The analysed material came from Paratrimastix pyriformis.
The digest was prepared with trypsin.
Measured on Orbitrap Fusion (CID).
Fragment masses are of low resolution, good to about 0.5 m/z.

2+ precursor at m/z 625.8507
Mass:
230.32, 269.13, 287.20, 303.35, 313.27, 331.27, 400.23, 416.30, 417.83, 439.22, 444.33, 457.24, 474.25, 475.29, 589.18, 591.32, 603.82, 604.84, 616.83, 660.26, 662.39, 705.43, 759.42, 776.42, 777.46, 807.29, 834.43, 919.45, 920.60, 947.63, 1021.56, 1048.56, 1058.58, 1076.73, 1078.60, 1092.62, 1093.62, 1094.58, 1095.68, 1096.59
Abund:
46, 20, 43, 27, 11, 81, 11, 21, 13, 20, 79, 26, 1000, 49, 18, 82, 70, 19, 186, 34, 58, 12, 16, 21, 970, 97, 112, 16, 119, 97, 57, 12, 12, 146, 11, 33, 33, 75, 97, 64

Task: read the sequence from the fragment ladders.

The neutral mass is 1249.687 Da for the 2+ precursor at m/z 625.8507.

The y series is read from the C-terminus and starts from water plus a proton (19.018):
y? 474.25: +455.23 = an unassigned stretch
y? 660.26: +186.01 = a gap (could be W, or A + D, or E + G, or S + V, in either order)
y? 807.29: +147.03 = F
y? 920.60: +113.31 = L/I
From the final y ion to the whole peptide (MH+): 330.09 = T with the terminal +229.16

Series: b; read from: N-terminus; start: a proton (1.007):
b1 331.27: +330.26 = T with the terminal +229.16
b2 444.33: +113.06 = L/I
b3 591.32: +146.99 = F
b4 662.39: +71.07 = A
b5 777.46: +115.07 = D
b6 834.43: +56.97 = G
b7 947.63: +113.20 = L/I
b8 1076.73: +129.10 = E
(MH+ - H2O) less the final b ion: 155.95 = R

The peptide that matches is (tmt)-TIFADGLER, with a calculated mass of 1249.687 Da. Telling L from I takes more than these masses.

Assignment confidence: high
Ion assignments: [(474.25, "y4"), (660.26, "y6"), (807.29, "y7"), (920.60, "y8"), (331.27, "b1"), (444.33, "b2"), (591.32, "b3"), (662.39, "b4"), (777.46, "b5"), (834.43, "b6"), (947.63, "b7"), (1076.73, "b8"), (287.20, "y2-NH3"), (457.24, "y4-NH3"), (759.42, "b5-H2O"), (1058.58, "b8-H2O"), (303.35, "a1"), (416.30, "a2"), (616.83, "precursor-H2O++"), (475.29, "y4 13C")]